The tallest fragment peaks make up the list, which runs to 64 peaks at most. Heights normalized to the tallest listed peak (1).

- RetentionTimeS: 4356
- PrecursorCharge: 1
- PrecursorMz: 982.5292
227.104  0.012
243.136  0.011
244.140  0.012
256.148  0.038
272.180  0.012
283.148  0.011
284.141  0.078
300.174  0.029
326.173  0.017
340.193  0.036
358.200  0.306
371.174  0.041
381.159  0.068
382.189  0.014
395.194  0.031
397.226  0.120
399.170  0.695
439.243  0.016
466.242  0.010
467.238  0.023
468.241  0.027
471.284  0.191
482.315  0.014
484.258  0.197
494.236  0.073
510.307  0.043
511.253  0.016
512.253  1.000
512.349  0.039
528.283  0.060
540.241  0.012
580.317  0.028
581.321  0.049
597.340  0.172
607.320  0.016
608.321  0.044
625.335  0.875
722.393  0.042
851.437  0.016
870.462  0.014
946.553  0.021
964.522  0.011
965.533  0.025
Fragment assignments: 358.200 y3 +PEI, 471.284 y4 +L, 399.170 b3 +DPW, 512.253 b4 +L, 625.335 b5 +L, 722.393 b6 +P, 851.437 b7 +E, 243.136 y2-H2O, 340.193 y3-H2O, 371.174 a3, 484.258 a4, 597.340 a5, 964.522 parent-H2O, 227.104 int. PE, 256.148 int. PW-CO, 272.180 int. WL-CO, 284.141 int. PW, 300.174 int. WL, 397.226 int. PWL, 510.307 int. PWLL
Match: DPWLLPEI
P(correct): 99%
Lower-ranked matches: nothing close
Theoretical neutral mass: 981.5171 Da; Bond coverage: 5 of 7; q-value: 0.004; Source protein: Protein mono-ADP-ribosyltransferase PARP12 (PARP12, Q9H0J9); Precursor neutral mass: 981.522 Da; Order not shown by the fragments: D1-W3

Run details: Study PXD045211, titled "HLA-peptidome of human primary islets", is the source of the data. The sample was obtained from Homo sapiens. Recorded for this sample: material: pancreatic islets; clinical group: non-diabetic donor; treatment: none (untreated); extract: HLA class I-bound peptides (W6/32 immunoprecipitation). No digest: the peptides were measured without adding a protease. Instrument used: timsTOF SCP.